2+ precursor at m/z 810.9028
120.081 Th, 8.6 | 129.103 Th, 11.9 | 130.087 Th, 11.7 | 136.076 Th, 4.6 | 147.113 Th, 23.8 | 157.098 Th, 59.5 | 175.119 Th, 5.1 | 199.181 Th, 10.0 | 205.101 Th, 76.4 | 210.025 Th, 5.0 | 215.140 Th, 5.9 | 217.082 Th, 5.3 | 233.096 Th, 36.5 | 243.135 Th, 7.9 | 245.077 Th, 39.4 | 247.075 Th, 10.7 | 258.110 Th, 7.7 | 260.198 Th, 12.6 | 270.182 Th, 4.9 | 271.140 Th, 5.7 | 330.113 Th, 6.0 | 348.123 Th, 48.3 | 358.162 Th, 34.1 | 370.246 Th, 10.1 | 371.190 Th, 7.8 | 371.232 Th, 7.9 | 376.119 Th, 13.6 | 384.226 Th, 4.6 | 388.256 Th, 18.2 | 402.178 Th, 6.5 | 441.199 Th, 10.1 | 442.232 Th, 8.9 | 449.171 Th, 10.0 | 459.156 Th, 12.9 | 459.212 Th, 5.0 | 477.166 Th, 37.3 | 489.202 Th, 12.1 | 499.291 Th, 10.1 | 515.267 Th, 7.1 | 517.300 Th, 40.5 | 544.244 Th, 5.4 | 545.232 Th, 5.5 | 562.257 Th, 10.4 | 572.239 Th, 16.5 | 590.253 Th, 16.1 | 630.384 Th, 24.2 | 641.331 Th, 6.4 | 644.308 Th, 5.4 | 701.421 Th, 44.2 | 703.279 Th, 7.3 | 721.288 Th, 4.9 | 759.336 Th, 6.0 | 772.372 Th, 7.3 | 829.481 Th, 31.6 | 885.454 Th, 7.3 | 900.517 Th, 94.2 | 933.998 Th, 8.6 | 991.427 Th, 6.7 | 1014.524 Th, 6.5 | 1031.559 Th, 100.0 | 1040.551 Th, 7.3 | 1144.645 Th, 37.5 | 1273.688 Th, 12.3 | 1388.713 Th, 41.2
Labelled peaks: 129.103: y1-18, 130.087: y1-17, 147.113: y1, 205.101: a2, 215.140: internal-EL-28, 217.082: internal-DE-28, 233.096: b2, 243.135: internal-EL, 245.077: internal-DE, 247.075: internal-MD, 258.110: internal-EQ, 260.198: y2, 271.140: internal-AQA, 330.113: b3-18, 348.123: b3, 358.162: internal-DEL, 370.246: y3-18, 371.232: y3-17, 376.119: internal-MDE, 384.226: internal-AQAI, 388.256: y3, 442.232: internal-QAIE, 449.171: a4, 459.156: b4-18, 477.166: b4, 489.202: internal-MDEL, 499.291: y4-18, 517.300: y4, 562.257: a5, 572.239: b5-18, 590.253: b5, 630.384: y5, 701.421: y6, 703.279: b6-18, 721.288: b6, 829.481: y7, 900.517: y8, 991.427: b9, 1014.524: y9-17, 1031.559: y9, 1144.645: y10, 1273.688: y11, 1388.713: y12
Likeliest peptide: TMDELMAQAIEQIK, 99%
Modifications: none; Molecular formula: C68H117N17O24S2; Theoretical neutral mass: 1619.7899 Da; Precursor error: +0.7 ppm; Explained intensity: 84%; Backbone bonds with an ion: 12 of 13; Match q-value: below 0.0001; Order taken from the database: T1-M2

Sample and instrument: The protease here was trypsin. Analysis was carried out on Q Exactive.